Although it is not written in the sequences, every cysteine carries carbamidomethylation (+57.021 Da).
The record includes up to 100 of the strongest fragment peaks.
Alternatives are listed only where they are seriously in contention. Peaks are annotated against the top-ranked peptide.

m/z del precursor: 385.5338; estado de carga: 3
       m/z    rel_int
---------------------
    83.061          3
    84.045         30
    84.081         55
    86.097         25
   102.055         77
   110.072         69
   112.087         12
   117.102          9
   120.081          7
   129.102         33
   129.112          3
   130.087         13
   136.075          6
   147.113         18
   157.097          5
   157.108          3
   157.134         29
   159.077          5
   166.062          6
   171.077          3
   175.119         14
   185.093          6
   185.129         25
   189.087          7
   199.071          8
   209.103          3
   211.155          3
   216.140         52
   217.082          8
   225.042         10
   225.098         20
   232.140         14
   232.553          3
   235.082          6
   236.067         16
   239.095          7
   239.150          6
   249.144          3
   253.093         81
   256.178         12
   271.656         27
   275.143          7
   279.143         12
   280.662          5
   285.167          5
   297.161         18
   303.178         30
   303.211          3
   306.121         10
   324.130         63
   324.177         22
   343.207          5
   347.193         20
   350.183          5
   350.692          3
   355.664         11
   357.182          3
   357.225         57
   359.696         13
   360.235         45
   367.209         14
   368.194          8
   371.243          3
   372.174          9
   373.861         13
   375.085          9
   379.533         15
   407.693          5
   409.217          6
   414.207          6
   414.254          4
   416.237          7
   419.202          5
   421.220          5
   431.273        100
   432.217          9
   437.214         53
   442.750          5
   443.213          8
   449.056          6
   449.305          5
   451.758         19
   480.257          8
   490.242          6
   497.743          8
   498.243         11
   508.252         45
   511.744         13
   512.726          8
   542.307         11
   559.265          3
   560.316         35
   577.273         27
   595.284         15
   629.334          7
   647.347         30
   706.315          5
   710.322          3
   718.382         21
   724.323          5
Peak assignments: 84.05 = Imm-E-H2O, 84.08 = Imm-K-NH3, 86.10 = Imm-L/I, 102.06 = Imm-E, 110.07 = Imm-H, 112.09 = Imm-R-NH3, 129.10 = y_1-H2O, 129.11 = Imm-R, 130.09 = y_1-NH3, 147.11 = y_1, 157.13 = internal-AL-CO, 159.08 = internal-AS, 185.13 = internal-AL, 189.09 = internal-SE-CO, 199.07 = internal-SE-H2O, 209.10 = internal-HA, 216.14 = y_4 2+, 217.08 = internal-SE, 225.10 = a_2, 235.08 = b_2-H2O, 253.09 = b_2, 271.66 = y_5-H2O 2+, 280.66 = y_5 2+, 285.17 = internal-AGR, 303.21 = y_2, 306.12 = b_3-H2O, 324.13 = b_3, 324.18 = y_6 2+, 343.21 = y_3-NH3, 347.19 = y_10 3+, 350.69 = y_7-H2O 2+, 359.70 = y_7 2+, 360.24 = y_3, 379.53 = precursor-H2O 3+, 409.22 = a_4, 414.21 = internal-EAGR, 416.24 = y_8 2+, 419.20 = b_4-H2O, 431.27 = y_4, 437.21 = b_4, 442.75 = y_9-H2O 2+, 451.76 = y_9 2+, 480.26 = a_5, 490.24 = b_5-H2O, 508.25 = b_5, 542.31 = y_5-H2O, 560.32 = y_5, 577.27 = b_6-H2O, 595.28 = b_6, 629.33 = y_6-H2O, 647.35 = y_6, 706.32 = b_7-H2O, 718.38 = y_7, 724.32 = b_7
Putative peptide: DHALASEAGRK
Est. probability: 99%
Mods: none; Molecular formula: C47H79N17O17; Theoretical neutral mass: 1153.5840 Da; Precursor mass error: -3.8 ppm; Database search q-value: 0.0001; Source protein: General stress protein (EHO51_14410, A0A3G8M9A6); Precursor neutral mass: 1153.580 Da

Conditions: Source species: Methylocystis hydrogenophila. The sample: strain: SC2; material: cells. The digesting enzyme was trypsin. Acquired on Q Exactive.